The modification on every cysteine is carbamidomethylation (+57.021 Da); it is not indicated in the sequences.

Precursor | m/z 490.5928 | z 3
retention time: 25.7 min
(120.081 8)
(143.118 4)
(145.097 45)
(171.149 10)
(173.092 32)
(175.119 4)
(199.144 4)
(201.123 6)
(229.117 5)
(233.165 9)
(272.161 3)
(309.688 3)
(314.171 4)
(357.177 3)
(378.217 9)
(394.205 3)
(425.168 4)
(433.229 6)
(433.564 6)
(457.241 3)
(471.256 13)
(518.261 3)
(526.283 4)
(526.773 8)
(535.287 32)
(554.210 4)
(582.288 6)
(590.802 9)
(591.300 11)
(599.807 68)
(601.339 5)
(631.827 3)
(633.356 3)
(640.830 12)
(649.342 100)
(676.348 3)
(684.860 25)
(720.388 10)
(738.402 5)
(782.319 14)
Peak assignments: 175.119 y1+ +R, 309.688 y5++, 378.217 y6++ +H, 471.256 y7++ +W, 535.287 y8++ +Q, 599.807 y9++ +E, 649.342 y10++ +V, 433.229 y10+++, 684.860 y11++ +A, 173.092 b2+ +TA, 272.161 b3+ +V, 601.339 y5-NH3+, 738.402 y6-NH3+, 526.283 y8-H2O++, 526.773 y8-NH3++, 590.802 y9-H2O++, 591.300 y9-NH3++, 640.830 y10-NH3++, 676.348 y11-NH3++, 145.097 a2+, 201.123 int(SL), 229.117 int(VE), 357.177 int(VEQ), 433.564 y10+++ M+1
Proposed peptide: TAVEQWHSLRSR (confidence 0.99)
PTMs: none; Calculated mass: 1468.7535 Da; Error: +2.1 ppm; Intensity explained: 82%; Bond coverage: 8 of 11

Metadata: Species sampled: Homo sapiens. Digested with trypsin. Fragmentation was carried out by HCD.